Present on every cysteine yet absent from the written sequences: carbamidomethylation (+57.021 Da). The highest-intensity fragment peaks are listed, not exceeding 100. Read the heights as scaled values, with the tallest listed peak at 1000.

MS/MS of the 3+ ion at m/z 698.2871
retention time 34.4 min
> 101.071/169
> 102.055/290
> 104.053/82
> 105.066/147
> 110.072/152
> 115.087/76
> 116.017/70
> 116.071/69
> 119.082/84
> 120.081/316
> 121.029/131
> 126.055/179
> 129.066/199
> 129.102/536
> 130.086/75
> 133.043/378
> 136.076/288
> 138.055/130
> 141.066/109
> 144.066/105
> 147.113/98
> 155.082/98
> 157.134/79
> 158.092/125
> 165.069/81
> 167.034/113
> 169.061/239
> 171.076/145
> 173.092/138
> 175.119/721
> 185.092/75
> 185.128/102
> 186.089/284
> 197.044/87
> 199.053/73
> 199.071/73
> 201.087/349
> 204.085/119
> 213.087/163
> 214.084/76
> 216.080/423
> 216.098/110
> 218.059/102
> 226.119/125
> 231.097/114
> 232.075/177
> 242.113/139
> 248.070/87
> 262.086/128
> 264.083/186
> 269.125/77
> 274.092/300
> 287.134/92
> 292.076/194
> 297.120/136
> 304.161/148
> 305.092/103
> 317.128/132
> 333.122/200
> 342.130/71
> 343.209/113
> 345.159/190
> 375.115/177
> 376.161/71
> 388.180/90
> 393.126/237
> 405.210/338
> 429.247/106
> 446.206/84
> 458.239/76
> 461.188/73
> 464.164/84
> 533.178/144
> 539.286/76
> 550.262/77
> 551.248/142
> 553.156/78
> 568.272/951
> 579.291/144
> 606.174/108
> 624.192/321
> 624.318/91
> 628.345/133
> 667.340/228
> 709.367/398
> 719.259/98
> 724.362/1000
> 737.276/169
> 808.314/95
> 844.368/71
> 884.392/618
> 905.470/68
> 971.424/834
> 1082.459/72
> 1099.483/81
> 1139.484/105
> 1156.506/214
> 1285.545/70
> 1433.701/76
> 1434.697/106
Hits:
1. CMTCALAEGQSCGVYTER (0.99)
Formula: C82H133N25O31S4
Calculated mass: 2091.8482 Da
Explained intensity: 62%
Bond coverage: 16 of 17
Source protein: Insulin-like growth factor-binding protein 5 (IGFBP5, P24593)
Residues the ladder does not order: C1-M2
Peak labels: {"175.119": "y1", "304.161": "y2", "405.210": "y3", "568.272": "y4", "667.340": "y5", "724.362": "y6", "884.392": "y7", "971.424": "y8", "1099.483": "y9", "1156.506": "y10", "1285.545": "y11", "292.076": "b2", "393.126": "b3", "553.156": "b4", "624.192": "b5", "737.276": "b6", "808.314": "b7", "158.092": "y1-17", "287.134": "y2-17", "388.180": "y3-17", "550.262": "y4-18", "551.248": "y4-17", "1082.459": "y9-17", "1139.484": "y10-17", "375.115": "b3-18", "133.043": "a1", "264.083": "a2", "157.134": "internal AL-28", "173.092": "internal AE-28", "185.128": "internal AL", "186.089": "internal GQ", "201.087": "internal AE", "213.087": "internal TE-18", "216.098": "internal QS", "218.059": "internal CG", "231.097": "internal TE", "232.075": "internal CA", "248.070": "internal SC", "262.086": "internal TC", "305.092": "internal SCG", "317.128": "internal CGV", "333.122": "internal TCA", "345.159": "internal CAL", "446.206": "internal TCAL", "464.164": "internal MTCA", "101.071": "Imm-Q", "102.055": "Imm-E", "104.053": "Imm-M", "136.076": "Imm-Y"}

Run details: The sample derives from Homo sapiens. Proteome profiling of primary human endothelial cells and fibroblasts stimulated with interleukin 1-beta, fractionated into secreted, cytoplasmic and nuclear proteins, to define cell type-specific inflammatory signatures. This dataset holds the secreted proteins (supernatant) of untreated dermal fibroblasts, in three biological replicates, each injected twice. The sample: strain: normal human dermal fibroblasts (primary); material: cell culture supernatant (secreted proteins); treatment: untreated control; method: label-free DDA, Q Exactive. Precursors were fragmented using HCD.